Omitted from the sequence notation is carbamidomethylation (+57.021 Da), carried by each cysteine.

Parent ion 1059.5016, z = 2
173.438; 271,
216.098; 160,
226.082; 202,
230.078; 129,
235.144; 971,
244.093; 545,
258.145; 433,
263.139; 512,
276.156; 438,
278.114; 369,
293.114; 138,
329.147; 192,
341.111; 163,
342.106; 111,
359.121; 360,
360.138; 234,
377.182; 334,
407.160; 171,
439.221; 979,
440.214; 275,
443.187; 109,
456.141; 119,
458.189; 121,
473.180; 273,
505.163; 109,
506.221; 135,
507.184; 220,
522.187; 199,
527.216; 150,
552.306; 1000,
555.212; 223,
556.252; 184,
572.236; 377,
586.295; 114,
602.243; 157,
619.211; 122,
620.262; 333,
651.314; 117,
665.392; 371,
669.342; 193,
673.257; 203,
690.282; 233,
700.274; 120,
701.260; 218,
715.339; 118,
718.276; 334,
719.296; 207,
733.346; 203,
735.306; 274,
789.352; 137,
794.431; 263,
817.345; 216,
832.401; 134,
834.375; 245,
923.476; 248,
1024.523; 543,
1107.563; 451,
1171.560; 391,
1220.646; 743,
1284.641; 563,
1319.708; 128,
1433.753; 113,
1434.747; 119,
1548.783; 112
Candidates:
1. VYNEDNVLM[+15.9949]TEEILYEK: 99%
Modified residues: oxidation on M9
Formula: C93H144N20O34S
Intensity explained: 71%
Backbone bonds with an ion: 13 of 16
Source protein: MORN repeat protein (HMPREF0397_0213, D5RAH8)
Position in protein: 237-253
Species: Fusobacterium nucleatum
Stretches of unproven order: V1-Y2, D5-N6, E16-K17
Fragment assignments:
m/z 276.156: y2+
m/z 439.221: y3+
m/z 552.306: y4+
m/z 665.392: y5+
m/z 794.431: y6+
m/z 923.476: y7+
m/z 1024.523: y8+
m/z 1171.560: y9+
m/z 1284.641: y10+
m/z 263.139: b2+
m/z 377.182: b3+
m/z 506.221: b4+
m/z 735.306: b6+
m/z 834.375: b7+
m/z 258.145: y2-H2O+
m/z 1107.563: y9-CH4SO+
m/z 1220.646: y10-CH4SO+
m/z 1319.708: y11-CH4SO+
m/z 1433.753: y12-CH4SO+
m/z 1548.783: y13-CH4SO+
m/z 718.276: b6-NH3+
m/z 817.345: b7-NH3+
m/z 235.144: a2+
m/z 216.098: NE-CO internal
m/z 226.082: NE-H2O internal
m/z 230.078: DN internal
m/z 244.093: NE internal
m/z 278.114: YN internal
m/z 293.114: YE internal
m/z 329.147: DNV internal
m/z 341.111: NED-H2O internal
m/z 359.121: NED internal
m/z 407.160: YNE internal
m/z 458.189: EDNV internal
m/z 522.187: YNED internal
m/z 1434.747: y12-CH4SO+ M+1

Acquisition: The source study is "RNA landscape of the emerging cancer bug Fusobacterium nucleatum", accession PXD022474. The sample was prepared from Fusobacterium nucleatum subsp. nucleatum ATCC 23726. The study maps the RNA landscape of Fusobacterium nucleatum and tests the regulatory sRNA FoxI by proteomics. Total protein or outer membrane fractions were analysed from bacteria carrying an empty vector, a FoxI overexpression plasmid, or a plasmid expressing the mutant FoxI-3C, with a gel region of interest analysed. Experimental condition: strain: ATCC 23726. Proteins were proteolysed with trypsin. Mass spectrometer Orbitrap Fusion, fragmentation HCD.